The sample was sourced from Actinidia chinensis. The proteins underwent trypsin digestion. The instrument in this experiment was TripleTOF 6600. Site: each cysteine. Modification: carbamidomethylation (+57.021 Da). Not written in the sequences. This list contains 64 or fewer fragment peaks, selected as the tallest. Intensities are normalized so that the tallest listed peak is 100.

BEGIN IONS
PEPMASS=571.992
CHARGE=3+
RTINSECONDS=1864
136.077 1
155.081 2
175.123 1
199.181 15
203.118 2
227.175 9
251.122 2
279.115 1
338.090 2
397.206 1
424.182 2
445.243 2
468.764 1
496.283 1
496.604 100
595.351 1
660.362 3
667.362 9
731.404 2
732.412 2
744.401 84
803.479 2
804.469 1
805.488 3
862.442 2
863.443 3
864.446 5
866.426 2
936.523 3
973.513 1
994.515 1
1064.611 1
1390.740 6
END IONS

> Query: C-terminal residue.
K, that is, lysine.

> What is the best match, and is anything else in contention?
* LIPGPGDKPMIVVSYK 99%

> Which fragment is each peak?
* 136.077 = imm Y
* 155.081 = int(PG)
* 199.181 = a2
* 227.175 = b2
* 397.206 = y3
* 424.182 = int(PGPGD)
* 468.764 = y8 2+
* 496.604 = y14 3+
* 595.351 = y5
* 667.362 = y12 2+
* 744.401 = y14 2+
* 936.523 = y8
* 1064.611 = y9
* 1390.740 = y13